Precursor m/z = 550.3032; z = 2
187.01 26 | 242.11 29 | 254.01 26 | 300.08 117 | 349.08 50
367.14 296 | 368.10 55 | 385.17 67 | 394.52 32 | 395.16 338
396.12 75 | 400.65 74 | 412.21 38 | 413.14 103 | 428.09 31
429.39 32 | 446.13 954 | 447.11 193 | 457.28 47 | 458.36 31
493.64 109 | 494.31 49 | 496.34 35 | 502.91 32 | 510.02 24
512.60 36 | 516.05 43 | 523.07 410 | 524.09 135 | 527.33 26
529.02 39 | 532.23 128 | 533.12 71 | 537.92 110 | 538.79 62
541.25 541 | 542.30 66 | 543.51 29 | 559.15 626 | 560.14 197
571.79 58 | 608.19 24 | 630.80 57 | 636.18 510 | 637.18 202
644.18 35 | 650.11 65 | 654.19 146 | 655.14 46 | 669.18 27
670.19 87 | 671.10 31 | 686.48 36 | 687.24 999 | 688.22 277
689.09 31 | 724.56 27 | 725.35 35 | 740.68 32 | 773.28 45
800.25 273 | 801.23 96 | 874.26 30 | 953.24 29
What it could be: {"EGLIQLPSDK": "99%"}
Chemical formula: C48H82N12O17 | Intensity explained: 64% | Bonds covered: 6 of 9 | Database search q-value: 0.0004 | Residues the ladder does not order: E1-G2, S8-K10
Fragment assignments: b2 = 187.01, b3 = 300.08, y3 = 349.08, a4 = 385.17, b4-H2O = 395.16, y7²⁺ = 400.65, b4 = 413.14, y4-H2O = 428.09, y4 = 446.13, y4 M+1 = 447.11, y5 = 559.15, y5 M+1 = 560.14, b6-H2O = 636.18, b6-H2O M+1 = 637.18, b6 = 654.19, b6 M+1 = 655.14, y6-H2O = 669.18, y6-NH3 = 670.19, y6-NH3 M+1 = 671.10, y6 = 687.24, y6 M+1 = 688.22, y7 = 800.25, y7 M+1 = 801.23

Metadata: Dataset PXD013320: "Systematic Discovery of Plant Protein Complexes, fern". organism=Ceratopteris richardii. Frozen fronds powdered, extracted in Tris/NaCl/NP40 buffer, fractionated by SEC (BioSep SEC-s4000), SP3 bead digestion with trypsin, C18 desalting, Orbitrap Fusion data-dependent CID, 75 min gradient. Recorded for this sample: run type: fraction series; material: frond extract; extract: native extract, size exclusion chromatography. Protease for the digest: trypsin. Tandem mass spectra were obtained on Orbitrap Fusion. Fragment m/z values are accurate only to about 0.5.